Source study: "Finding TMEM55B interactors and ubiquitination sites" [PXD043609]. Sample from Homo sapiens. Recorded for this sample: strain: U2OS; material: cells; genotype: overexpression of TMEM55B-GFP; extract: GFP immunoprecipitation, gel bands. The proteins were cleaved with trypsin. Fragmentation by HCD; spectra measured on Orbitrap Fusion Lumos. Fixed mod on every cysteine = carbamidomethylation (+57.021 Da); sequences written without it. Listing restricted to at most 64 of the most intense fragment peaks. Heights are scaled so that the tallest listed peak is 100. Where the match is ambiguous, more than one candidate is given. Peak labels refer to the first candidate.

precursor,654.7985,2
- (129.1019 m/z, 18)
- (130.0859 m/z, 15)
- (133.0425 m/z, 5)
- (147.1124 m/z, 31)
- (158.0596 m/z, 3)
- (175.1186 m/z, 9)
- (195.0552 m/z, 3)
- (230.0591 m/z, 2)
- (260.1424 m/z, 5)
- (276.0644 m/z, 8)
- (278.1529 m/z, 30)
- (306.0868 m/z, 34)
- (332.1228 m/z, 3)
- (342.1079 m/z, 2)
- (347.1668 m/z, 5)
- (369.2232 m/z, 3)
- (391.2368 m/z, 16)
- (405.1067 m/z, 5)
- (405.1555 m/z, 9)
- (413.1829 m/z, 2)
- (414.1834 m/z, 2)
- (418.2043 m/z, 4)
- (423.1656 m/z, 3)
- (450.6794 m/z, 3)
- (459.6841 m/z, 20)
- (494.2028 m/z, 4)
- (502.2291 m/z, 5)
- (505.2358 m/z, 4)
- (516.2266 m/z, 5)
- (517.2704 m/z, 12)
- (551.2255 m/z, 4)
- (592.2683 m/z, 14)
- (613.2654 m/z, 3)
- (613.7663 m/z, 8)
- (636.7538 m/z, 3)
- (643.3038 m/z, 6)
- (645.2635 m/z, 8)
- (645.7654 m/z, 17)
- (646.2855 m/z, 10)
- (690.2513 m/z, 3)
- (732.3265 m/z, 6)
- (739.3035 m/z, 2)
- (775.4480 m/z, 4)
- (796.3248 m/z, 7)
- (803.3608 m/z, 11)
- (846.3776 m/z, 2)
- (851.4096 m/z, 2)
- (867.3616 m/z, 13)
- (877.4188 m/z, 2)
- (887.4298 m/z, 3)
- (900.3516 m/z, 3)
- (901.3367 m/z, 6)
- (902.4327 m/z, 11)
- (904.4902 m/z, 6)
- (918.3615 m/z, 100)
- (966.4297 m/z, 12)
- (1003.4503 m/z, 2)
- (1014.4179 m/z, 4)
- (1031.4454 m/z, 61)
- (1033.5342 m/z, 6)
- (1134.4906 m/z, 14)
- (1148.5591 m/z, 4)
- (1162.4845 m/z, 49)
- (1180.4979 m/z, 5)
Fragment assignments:
y1 147.1124
y2 278.1529
y3 391.2368
y6 775.4480
y7 904.4902
y8 1033.5342
y8^2 517.2704
y9 1148.5591
b2 276.0644
b3 405.1067
b5 690.2513
b7 918.3615
b7^2 459.6841
b8 1031.4454
b8^2 516.2266
b9 1162.4845
y1-H2O 129.1019
y1-NH3 130.0859
y2-H2O 260.1424
b7-H2O 900.3516
b7-NH3 901.3367
b7-H2O^2 450.6794
b8-NH3 1014.4179
a1 133.0425
a8 1003.4503
a9 1134.4906
parent-NH3^2 646.2855
Top hit: CDEERLDIMK - 0.99
Elemental formula: C52H89N15O20S2
Theoretical neutral mass: 1307.5850 Da
Precursor error: -1.9 ppm
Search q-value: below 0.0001